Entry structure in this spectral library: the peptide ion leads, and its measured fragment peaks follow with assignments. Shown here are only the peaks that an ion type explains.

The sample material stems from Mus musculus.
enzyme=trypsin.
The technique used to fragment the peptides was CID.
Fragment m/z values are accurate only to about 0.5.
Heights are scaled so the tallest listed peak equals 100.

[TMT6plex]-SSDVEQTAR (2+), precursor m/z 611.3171
175.1 3 y1
404.2 6 b2
475.2 32 y4
519.2 100 b3
520.0 8 b3 M+1
586.2 4 y5-H2O
602.4 99 precursor-H2O²⁺
604.2 6 y5
605.2 3 y5 M+1
618.2 14 b4
703.2 99 y6
704.2 10 y6 M+1
747.3 45 b5
748.3 6 b5 M+1
800.4 4 y7-H2O
818.2 6 y7
875.2 14 b6
876.2 4 b6 M+1
905.3 17 y8
958.4 3 b7-H2O
976.3 15 b7
1029.3 4 b8-H2O
1047.3 12 b8
Chance of being right: 99%

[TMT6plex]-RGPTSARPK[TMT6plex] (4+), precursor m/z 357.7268
321.3 22 b4²⁺
353.4 100 precursor-H2O⁴⁺
376.3 80 y1
377.2 17 y1 M+1
394.2 79 y5²⁺
400.4 99 b6²⁺
473.2 100 y2
474.1 12 y2 M+1
493.3 65 y7²⁺
Chance of being right: 98%

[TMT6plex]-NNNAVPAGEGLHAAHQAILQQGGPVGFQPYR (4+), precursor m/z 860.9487
435.3 23 y3
436.3 5 y3 M+1
628.2 17 b17³⁺
643.4 3 b4
665.9 30 b18³⁺
703.6 23 b19³⁺
742.3 7 b5
743.4 2 b5 M+1
746.4 49 b20³⁺
767.4 30 y6
768.5 10 y6 M+1
789.0 97 b21³⁺
808.2 61 b22³⁺
827.0 69 b23³⁺
842.1 5 b15²⁺
866.5 2 y7
892.5 68 b7-H2O or b25³⁺
911.4 14 b26³⁺
941.7 6 b17²⁺
960.5 41 b27³⁺
963.6 17 y8
964.6 8 y8 M+1
998.0 24 b18²⁺
1003.2 100 b28³⁺
1020.5 11 y9
1021.5 7 y9 M+1
1054.9 29 b19²⁺
1077.5 25 y10
1078.7 18 y10 M+1
1118.8 10 b20²⁺
1182.6 3 b21²⁺
1205.6 10 y11
1206.5 6 y11 M+1
1333.6 4 y12
1334.7 3 y12 M+1
Chance of being right: 99%

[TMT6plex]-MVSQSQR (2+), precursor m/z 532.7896
158.0 3 y1-NH3
175.1 18 y1
333.2 16 a1
361.2 42 b1
362.0 3 b1 M+1
390.2 6 y3
432.2 8 a2
460.2 49 b2
461.1 4 b2 M+1
501.1 28 y4-NH3
501.9 2 y4-NH3 M+1
523.9 100 precursor-H2O²⁺
529.1 5 b3-H2O
547.2 21 b3
548.1 2 b3 M+1
588.1 2 y5-NH3
605.1 37 y5
606.2 4 y5 M+1
675.2 53 b4
676.1 8 b4 M+1
704.2 64 y6
705.3 6 y6 M+1
762.2 36 b5
763.1 7 b5 M+1
890.4 56 b6
Chance of being right: 99%

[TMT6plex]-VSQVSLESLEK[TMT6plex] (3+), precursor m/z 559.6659
376.3 27 y1
377.3 2 y1 M+1
417.7 2 y5²⁺
422.3 3 b6²⁺
486.9 15 b7²⁺
505.3 70 y2
521.4 12 b8-H2O²⁺
530.4 21 b8²⁺
553.6 28 precursor-H2O³⁺
577.8 100 b9-H2O²⁺
586.9 40 b9²⁺
618.3 5 y3
651.4 41 b10²⁺
705.3 4 y4
Chance of being right: 99%